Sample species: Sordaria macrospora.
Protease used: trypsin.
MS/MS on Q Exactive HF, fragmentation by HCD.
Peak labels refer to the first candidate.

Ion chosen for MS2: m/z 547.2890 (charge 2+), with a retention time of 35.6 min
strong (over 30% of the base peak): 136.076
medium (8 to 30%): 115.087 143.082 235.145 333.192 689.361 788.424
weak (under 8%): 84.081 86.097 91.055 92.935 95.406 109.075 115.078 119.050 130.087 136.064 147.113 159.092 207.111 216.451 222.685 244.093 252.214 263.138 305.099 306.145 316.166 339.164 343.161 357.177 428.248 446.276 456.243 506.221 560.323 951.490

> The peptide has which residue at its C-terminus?
It is lysine (K).

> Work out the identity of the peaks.
- 84.081: Imm-K-NH3
- 86.097: Imm-L/I
- 115.087: a2
- 130.087: y1-NH3
- 136.076: Imm-Y
- 143.082: b2
- 147.113: y1
- 159.092: Imm-W
- 235.145: YV-CO internal
- 244.093: EN internal
- 263.138: YV internal
- 306.145: b3
- 316.166: y2-NH3
- 333.192: y2
- 339.164: ENI-H2O internal
- 343.161: VEN internal
- 357.177: ENI internal
- 446.276: y3
- 456.243: VENI internal
- 506.221: YVEN internal
- 560.323: y4
- 689.361: y5
- 788.424: y6
- 951.490: y7

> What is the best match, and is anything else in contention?
AAYVENIWK
Estimated confidence: 99%
Runners-up: nothing close

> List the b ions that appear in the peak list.
b2 and b3.

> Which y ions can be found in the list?
y1, y2, y3, y4, y5, y6 and y7.

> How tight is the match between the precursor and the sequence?
m/z (calc) = 547.2875; error = +2.8 ppm.

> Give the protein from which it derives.
Superoxide dismutase (SMACR_03915, A0A8S9A464), residues 213 to 221.